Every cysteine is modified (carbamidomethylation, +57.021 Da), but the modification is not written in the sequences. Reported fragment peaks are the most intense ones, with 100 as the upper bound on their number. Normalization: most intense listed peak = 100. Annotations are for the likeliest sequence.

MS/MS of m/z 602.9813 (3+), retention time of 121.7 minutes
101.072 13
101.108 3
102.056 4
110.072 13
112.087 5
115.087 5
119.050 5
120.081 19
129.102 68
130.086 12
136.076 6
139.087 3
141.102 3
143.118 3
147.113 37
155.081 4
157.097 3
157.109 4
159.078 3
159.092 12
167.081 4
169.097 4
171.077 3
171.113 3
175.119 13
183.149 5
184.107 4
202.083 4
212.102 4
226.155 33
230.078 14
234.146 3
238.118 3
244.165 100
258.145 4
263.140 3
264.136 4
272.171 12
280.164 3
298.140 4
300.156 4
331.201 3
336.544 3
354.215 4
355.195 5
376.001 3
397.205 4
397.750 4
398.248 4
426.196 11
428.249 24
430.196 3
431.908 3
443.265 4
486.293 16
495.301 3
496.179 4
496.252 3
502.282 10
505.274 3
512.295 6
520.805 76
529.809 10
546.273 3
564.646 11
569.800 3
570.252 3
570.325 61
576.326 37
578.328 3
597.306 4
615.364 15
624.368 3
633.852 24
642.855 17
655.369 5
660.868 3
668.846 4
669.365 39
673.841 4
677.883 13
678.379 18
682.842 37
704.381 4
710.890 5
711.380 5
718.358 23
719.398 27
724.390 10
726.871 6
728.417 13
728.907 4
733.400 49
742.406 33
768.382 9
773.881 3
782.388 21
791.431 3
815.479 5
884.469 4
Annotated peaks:
- 147.113: y1
- 244.165: y2
- 443.265: y4
- 669.365: y6
- 502.282: b4
- 615.364: b5
- 815.479: b7
- 486.293: b8^2+
- 569.800: b9^2+
- 682.842: b11^2+
- 718.358: b12^2+
- 782.388: b13^2+
- 129.102: y1-H2O
- 130.086: y1-NH3
- 226.155: y2-H2O
- 354.215: y3-H2O
- 355.195: y3-NH3
- 520.805: b9-H3PO4^2+
- 633.852: b11-H3PO4^2+
- 673.841: b11-H2O^2+
- 733.400: b13-H3PO4^2+
- 773.881: b13-NH3^2+
- 570.325: parent-H3PO4^3+
- 597.306: parent-NH3^3+
- 298.140: int. PEA
- 426.196: int. PEAQ
- 101.072: imm(Q)
- 101.108: imm(K)
- 102.056: imm(E)
- 112.087: imm(R-NH3)
Possible identities: {"RTMLLLSRS(+79.97)PEAQPK": 0.99}
Modifications: phosphorylation on S9; Molecular formula: C74H132N23O25PS; Error: -0.1 ppm; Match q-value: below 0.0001; Observed mass: 1805.922 Da

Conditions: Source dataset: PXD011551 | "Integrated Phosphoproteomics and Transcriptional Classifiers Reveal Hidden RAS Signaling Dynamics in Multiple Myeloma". Species: Homo sapiens. Recorded for this sample: health: multiple myeloma; strain: AMO-1; extract: phosphopeptide enrichment (Fe3+-IMAC). enzyme=trypsin. These are HCD spectra acquired on Q Exactive Plus.